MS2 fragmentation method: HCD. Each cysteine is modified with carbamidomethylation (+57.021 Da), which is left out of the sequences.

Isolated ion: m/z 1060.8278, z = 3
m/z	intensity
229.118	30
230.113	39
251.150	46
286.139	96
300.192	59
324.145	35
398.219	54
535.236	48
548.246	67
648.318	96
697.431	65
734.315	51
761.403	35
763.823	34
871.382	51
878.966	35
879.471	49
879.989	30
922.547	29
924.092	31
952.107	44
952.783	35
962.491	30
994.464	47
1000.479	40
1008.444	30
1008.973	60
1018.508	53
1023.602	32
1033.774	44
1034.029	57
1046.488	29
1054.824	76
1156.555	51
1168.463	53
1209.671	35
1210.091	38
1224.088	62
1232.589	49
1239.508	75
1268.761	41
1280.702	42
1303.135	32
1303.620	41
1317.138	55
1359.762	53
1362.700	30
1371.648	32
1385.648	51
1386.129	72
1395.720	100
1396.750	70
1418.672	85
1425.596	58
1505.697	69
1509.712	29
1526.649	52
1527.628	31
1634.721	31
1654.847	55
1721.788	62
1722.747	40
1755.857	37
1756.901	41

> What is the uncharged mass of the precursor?
Neutral mass: 3179.462 Da; formula: (m/z − 1.00728) × 3.

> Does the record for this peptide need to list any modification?
None to report.

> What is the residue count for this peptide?
Its length is 25 residues.

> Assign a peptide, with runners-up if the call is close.
SLVLQRPQTWADCVTWACHHWHTQY (prob. 99%)

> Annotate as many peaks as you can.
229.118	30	?
230.113	39	?
251.150	46	?
286.139	96	?
300.192	59	b3
324.145	35	?
398.219	54	?
535.236	48	?
548.246	67	y4
648.318	96	?
697.431	65	b6
734.315	51	y5
761.403	35	?
763.823	34	y11^2
871.382	51	y6
878.966	35	?
879.471	49	?
879.989	30	?
922.547	29	b8
924.092	31	?
952.107	44	?
952.783	35	?
962.491	30	b16-18^2
994.464	47	?
1000.479	40	?
1008.444	30	y7
1008.973	60	?
1018.508	53	?
1023.602	32	b9
1033.774	44	?
1034.029	57	?
1046.488	29	?
1054.824	76	p-18^3
1156.555	51	?
1168.463	53	y8
1209.671	35	b10
1210.091	38	?
1224.088	62	b20^2
1232.589	49	?
1239.508	75	y9
1268.761	41	?
1280.702	42	b11
1303.135	32	?
1303.620	41	?
1317.138	55	b21^2
1359.762	53	?
1362.700	30	?
1371.648	32	?
1385.648	51	b22^2
1386.129	72	?
1395.720	100	b12
1396.750	70	?
1418.672	85	?
1425.596	58	y10
1505.697	69	?
1509.712	29	?
1526.649	52	y11
1527.628	31	?
1634.721	31	?
1654.847	55	b14
1721.788	62	?
1722.747	40	?
1755.857	37	b15
1756.901	41	?

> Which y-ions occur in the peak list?
y4, y5, y6, y7, y8, y9, y10 and y11.